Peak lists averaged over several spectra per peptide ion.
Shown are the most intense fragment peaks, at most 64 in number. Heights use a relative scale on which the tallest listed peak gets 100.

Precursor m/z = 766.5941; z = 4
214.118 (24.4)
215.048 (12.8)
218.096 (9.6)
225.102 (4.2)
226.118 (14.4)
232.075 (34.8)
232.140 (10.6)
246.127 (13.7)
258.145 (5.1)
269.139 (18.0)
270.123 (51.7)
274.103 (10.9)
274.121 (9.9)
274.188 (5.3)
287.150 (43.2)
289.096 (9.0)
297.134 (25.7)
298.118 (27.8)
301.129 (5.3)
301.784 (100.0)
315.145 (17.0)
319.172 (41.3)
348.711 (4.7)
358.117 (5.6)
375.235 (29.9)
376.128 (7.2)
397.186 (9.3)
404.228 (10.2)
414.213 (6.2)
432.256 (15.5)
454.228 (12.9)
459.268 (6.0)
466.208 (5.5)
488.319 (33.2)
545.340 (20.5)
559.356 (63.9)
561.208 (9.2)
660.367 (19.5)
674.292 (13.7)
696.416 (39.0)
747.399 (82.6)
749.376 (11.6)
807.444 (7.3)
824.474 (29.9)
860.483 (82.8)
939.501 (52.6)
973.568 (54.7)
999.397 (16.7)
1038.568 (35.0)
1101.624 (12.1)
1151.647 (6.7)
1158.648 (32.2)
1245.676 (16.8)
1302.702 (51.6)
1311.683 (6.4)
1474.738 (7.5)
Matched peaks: 274.188 is y2, 375.235 is y3, 488.319 is y4, 559.356 is y5, 696.416 is y6, 348.711 is y6++, 824.474 is y7, 939.501 is y8, 1038.568 is y9, 1151.647 is y10, 1311.683 is y11, 1474.738 is y12, 298.118 is b2, 397.186 is b3, 807.444 is y7-NH3, 404.228 is y7-NH3++, 270.123 is a2
Interpretation: Q[-17.0265]WVNM[+15.9949]QDDYHC[+57.0215]IYC[+57.0215]IVDQHAITVR
Confidence: 99%
Alternative assignments: n/a
Modified residues: cyclisation to pyroglutamate on Q1, oxidation on M5, carbamidomethylation on C11 and carbamidomethylation on C14
Species: Escherichia coli
Order not shown by the fragments: Q1-W2, N4-I12, V23-R24

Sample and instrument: The analysed material came from Escherichia coli. Method used for fragmentation: HCD.